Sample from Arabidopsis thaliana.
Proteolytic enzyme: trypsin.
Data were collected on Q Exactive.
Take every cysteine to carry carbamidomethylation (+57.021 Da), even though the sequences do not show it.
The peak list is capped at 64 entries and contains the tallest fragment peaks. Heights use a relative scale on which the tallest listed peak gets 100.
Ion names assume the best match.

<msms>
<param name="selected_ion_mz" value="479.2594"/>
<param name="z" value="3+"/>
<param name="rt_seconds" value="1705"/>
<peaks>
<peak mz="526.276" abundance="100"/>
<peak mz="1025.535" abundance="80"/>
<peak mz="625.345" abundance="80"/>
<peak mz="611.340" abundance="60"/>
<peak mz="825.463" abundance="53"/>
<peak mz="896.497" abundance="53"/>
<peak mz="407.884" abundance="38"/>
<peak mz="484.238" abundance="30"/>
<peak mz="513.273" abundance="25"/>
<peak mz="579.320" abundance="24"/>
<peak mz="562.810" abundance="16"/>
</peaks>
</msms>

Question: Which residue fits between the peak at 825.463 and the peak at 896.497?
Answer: The two peaks differ by 71.034; this matches alanine (A), residue mass 71.037.

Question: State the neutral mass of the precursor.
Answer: 1434.756 Da, calculated as (m/z − 1.00728) × 3.

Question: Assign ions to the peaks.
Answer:
| m/z | ion |
|---|---|
| 526.276 | y5 |
| 625.345 | y6 |
| 825.463 | y8 |
| 896.497 | y9 |
| 1025.535 | y10 |
| 513.273 | y10++ |
| 562.810 | y11++ |
| 611.340 | y12++ |

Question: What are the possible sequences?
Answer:
1. DVPVEASIVGHNAK - 99%

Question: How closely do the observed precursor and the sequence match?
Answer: Since the calculated m/z is 479.2562, the error works out to +6.7 ppm.

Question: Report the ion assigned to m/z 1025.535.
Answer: m/z 1025.535 is identified as y10, representing the last 10 residues (EASIVGHNAK), charge 1+.

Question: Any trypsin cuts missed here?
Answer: Missed sites: 0.